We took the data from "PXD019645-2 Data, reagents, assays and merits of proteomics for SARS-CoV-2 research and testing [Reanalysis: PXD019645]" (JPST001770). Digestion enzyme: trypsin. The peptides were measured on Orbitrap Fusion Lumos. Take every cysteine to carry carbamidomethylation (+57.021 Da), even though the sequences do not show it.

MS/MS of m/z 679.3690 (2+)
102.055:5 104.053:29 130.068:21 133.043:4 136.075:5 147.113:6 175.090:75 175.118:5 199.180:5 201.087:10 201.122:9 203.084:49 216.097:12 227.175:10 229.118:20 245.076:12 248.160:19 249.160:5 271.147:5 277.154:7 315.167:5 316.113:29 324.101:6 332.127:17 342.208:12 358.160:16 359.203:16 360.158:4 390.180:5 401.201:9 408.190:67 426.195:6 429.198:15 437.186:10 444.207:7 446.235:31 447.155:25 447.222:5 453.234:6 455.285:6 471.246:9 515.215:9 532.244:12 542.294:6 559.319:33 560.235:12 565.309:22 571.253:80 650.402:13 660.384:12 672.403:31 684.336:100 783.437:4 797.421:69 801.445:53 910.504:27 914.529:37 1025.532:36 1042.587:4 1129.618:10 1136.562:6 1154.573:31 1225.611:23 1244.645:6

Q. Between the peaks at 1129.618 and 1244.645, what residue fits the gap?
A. A gap of 115.027 fits aspartate (D), residue mass 115.027.

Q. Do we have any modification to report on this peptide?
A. No, none to report.

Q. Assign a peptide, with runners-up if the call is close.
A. LDSQLEILSPSR
Probability: 0.99

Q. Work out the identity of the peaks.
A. {"y(1)": 175.12, "y(3)": 359.20, "y(4)": 446.24, "y(5)": 559.32, "y(6)": 672.40, "y(7)": 801.45, "y(8)": 914.53, "y(9)": 1042.59, "y(10)": 1129.62, "y(10)(2+)": 565.31, "y(11)": 1244.65, "b(2)": 229.12, "b(4)": 444.21, "y(5)-NH3": 542.29, "y(7)-H2O": 783.44, "b(4)-H2O": 426.20, "a(2)": 201.12, "immonium E": 102.06}

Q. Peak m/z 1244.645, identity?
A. m/z 1244.645 is identified as y(11), representing the last 11 residues (DSQLEILSPSR), charge 1+.

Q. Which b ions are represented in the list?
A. b2 and b4.

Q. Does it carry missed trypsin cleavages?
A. No missed sites.